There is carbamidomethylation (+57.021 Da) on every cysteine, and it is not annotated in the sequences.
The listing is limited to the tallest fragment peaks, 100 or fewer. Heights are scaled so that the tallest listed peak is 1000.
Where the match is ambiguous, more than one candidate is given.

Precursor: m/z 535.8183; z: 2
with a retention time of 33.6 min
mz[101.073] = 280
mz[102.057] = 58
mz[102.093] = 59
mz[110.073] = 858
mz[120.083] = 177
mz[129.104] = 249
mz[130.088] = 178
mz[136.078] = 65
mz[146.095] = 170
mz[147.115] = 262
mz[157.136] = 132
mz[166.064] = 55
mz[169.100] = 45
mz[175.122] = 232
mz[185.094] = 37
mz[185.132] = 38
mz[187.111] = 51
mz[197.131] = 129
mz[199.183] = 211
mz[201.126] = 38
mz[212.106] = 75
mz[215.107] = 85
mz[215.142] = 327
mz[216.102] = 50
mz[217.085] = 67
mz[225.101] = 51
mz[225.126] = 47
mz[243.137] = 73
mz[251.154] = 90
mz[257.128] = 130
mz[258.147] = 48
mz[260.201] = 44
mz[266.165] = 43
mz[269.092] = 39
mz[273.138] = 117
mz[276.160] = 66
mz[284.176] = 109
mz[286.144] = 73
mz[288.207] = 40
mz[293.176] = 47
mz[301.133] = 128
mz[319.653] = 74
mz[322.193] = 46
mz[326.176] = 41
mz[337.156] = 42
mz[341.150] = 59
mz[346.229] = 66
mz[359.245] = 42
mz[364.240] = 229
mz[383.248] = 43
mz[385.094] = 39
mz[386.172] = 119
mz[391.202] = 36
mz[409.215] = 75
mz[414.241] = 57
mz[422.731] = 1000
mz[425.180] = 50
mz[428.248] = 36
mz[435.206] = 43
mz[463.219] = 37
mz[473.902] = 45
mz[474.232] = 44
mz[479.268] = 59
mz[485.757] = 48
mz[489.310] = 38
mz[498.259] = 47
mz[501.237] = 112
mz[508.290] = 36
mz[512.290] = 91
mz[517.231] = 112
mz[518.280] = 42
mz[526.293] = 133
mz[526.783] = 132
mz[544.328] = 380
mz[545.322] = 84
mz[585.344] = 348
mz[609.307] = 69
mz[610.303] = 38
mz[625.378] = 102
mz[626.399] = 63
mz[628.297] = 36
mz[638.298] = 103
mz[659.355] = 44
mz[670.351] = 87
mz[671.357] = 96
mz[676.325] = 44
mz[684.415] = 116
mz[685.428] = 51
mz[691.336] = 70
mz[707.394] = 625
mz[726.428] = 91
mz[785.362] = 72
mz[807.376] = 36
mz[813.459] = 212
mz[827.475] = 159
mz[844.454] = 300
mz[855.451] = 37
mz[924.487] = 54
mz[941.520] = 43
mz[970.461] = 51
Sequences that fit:
* LIHYGNVVR	0.98
PTMs: none
Formula: C49H79N15O12
Theoretical neutral mass: 1069.6033 Da
Explained intensity: 34%
Organism: Carnobacterium divergens
Precursor neutral mass: 1069.622 Da
Residues whose order the peaks leave open: G5-V8
Annotated peaks: 175.122 (y1); 544.328 (y5); 707.394 (y6); 844.454 (y7); 422.731 (y7 2+); 364.240 (b3); 346.229 (b3-H2O); 199.183 (a2); 110.073 (imm H); 136.078 (imm Y)
Likely interfering peptide: ELTTLEVHK, charge 2, m/z 535.31; its peaks: 147.115 (y1); 243.137 (b2); 284.176 (y2); 383.248 (y3); 512.290 (y4); 625.378 (y5); 726.428 (y6); 827.475 (y7)

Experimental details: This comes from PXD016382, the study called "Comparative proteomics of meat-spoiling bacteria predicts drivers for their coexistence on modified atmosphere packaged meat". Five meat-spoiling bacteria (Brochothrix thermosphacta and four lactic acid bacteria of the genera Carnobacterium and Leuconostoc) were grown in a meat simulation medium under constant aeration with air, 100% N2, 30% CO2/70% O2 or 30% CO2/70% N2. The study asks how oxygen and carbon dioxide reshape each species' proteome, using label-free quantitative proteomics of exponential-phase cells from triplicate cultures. The sample: material: bacterial cells; medium: meat simulation medium; time: exponential growth phase. Protease used: trypsin. Instrument and fragmentation method: Q Exactive HF-X, HCD.